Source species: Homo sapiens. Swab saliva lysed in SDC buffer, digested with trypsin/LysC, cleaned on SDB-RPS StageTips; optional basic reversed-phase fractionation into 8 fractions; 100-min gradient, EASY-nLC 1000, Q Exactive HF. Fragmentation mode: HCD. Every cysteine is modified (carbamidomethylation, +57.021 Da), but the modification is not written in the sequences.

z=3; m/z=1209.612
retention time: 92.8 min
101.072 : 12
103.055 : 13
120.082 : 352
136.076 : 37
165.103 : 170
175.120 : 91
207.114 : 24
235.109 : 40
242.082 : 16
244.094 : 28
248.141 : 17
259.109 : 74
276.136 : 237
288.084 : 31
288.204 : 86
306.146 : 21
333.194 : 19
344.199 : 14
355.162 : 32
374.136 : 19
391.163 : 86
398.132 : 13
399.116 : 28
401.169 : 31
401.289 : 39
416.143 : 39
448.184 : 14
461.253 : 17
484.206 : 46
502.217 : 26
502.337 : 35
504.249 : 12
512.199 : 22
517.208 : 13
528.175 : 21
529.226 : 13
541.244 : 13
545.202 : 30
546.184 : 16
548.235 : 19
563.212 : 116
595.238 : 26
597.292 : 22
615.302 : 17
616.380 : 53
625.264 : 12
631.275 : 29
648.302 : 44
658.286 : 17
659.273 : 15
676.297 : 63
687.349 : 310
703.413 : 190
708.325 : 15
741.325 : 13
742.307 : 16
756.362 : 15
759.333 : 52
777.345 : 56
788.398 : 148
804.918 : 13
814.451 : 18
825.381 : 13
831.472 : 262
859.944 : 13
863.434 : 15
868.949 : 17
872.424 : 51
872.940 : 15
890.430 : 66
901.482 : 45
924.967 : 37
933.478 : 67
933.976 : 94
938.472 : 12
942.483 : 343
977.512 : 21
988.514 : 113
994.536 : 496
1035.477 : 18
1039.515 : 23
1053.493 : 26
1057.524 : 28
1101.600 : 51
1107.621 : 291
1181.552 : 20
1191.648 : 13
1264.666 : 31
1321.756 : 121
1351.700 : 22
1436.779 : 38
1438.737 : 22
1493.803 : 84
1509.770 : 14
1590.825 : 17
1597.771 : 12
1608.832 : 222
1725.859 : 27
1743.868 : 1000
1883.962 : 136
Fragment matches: 175.120 y1; 288.204 y2; 401.289 y3; 502.337 y4; 616.380 y5; 703.413 y6; 831.472 y7; 994.536 y8; 1107.621 y9; 1321.756 y11; 1436.779 y12; 1493.803 y13; 1608.832 y14; 804.918 y14^2; 868.949 y15^2; 1883.962 y16; 942.483 y16^2; 1743.868 b16; 814.451 y7-17; 977.512 y8-17; 1191.648 y10-17; 1590.825 y14-18; 859.944 y15-18^2; 933.478 y16-18^2; 933.976 y16-17^2; 1597.771 b15-18; 1725.859 b16-18; 863.434 b16-18^2; 244.094 internal QD; 248.141 internal FQ-28; 276.136 internal FQ; 288.084 internal DGD; 391.163 internal FQD; 401.169 internal DGDL; 416.143 internal QDGD; 448.184 internal FQDG; 101.072 immonium Q; 120.082 immonium F; 136.076 immonium Y
Match: (-17.03)-QEGSLKASCLYGQLPKFQDGDLTLYQSNTILR
Confidence: good
Not ruled out: none
Modified residues: cyclisation to pyroglutamate on the N-terminus
Monoisotopic mass: 3625.8086 Da
Share of listed intensity explained: 67%
Cleavages seen: 15 of 31
Source protein: Glutathione S-transferase P (GSTP1, P09211)
Organism: Homo sapiens
Measured neutral mass: 3625.814 Da